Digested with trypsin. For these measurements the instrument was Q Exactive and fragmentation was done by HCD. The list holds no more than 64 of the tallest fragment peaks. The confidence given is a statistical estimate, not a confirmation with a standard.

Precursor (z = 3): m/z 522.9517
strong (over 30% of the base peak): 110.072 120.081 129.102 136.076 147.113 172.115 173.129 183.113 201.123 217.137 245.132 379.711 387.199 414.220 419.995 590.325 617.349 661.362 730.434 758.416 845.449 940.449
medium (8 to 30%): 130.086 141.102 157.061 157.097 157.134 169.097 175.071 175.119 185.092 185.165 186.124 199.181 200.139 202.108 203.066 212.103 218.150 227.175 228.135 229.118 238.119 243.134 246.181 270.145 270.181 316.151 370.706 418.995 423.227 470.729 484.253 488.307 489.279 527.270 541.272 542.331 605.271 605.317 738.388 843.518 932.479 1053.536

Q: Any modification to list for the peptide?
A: None to report.

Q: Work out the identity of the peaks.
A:
| m/z | ion |
|---|---|
| 175.119 | y1 |
| 387.199 | y3 |
| 738.388 | y6 |
| 940.449 | y8 |
| 470.729 | y8^2+ |
| 1053.536 | y9 |
| 527.270 | y9^2+ |
| 605.317 | y11^2+ |
| 245.132 | b2 |
| 217.137 | a2 |
| 110.072 | imm. H |

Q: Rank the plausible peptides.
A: MLIGVISDTHIPDR
Certainty: firm, 99%
Lower-ranked matches: none close

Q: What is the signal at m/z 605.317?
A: mz=605.317; ion=y11^2+; description=the last 11 residues (GVISDTHIPDR), charge 2+

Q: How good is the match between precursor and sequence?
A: Using the theoretical m/z of 522.9485, one obtains an error of +6.2 ppm.